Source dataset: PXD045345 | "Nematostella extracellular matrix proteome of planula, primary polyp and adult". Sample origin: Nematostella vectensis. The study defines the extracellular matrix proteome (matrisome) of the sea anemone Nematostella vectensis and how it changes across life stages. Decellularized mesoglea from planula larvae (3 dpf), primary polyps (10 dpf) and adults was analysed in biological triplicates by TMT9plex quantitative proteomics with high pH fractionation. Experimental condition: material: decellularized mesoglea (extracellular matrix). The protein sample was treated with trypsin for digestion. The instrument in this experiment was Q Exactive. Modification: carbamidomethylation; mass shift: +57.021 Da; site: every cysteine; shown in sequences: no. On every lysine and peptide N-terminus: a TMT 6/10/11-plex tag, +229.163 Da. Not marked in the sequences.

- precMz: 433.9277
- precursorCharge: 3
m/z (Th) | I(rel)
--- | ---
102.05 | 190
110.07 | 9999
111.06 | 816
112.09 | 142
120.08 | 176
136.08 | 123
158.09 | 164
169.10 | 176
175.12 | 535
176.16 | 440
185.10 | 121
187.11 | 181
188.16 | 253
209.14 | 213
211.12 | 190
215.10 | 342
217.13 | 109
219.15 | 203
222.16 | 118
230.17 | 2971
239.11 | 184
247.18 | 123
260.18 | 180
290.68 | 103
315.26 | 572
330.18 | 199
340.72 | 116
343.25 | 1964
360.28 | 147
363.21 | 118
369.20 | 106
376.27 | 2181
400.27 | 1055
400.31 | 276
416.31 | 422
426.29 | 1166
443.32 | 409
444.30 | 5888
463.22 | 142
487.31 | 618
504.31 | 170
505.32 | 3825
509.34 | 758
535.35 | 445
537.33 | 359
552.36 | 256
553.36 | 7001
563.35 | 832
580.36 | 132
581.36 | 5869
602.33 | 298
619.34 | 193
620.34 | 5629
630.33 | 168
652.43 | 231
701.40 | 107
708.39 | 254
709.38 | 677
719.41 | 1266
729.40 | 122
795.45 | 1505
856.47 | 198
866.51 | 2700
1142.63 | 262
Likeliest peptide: LTHVDEK (99%)
Molecular formula: C52[13C]8H100N12[15N]2O17
Monoisotopic mass: 1298.7600 Da
Matched intensity: 80%
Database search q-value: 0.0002
From protein: Developmentally-regulated GTP-binding protein 2 (NEMVEDRAFT_v1g179334, A7RLD7)
Location: 196-202
Observed mass: 1298.761 Da
Peaks accounted for: 376.27 -> y1; 505.32 -> y2; 620.34 -> y3; 719.41 -> y4; 856.47 -> y5; 343.25 -> b1; 444.30 -> b2; 581.36 -> b3; 340.72 -> b4^2; 795.45 -> b5; 487.31 -> y2-H2O; 602.33 -> y3-H2O; 701.40 -> y4-H2O; 426.29 -> b2-H2O; 563.35 -> b3-H2O; 315.26 -> a1; 416.31 -> a2; 553.36 -> a3; 187.11 -> internal VD-CO; 211.12 -> internal TH-CO; 215.10 -> internal VD; 239.11 -> internal TH; 102.05 -> immonium E; 110.07 -> immonium H; 230.17 -> intact tag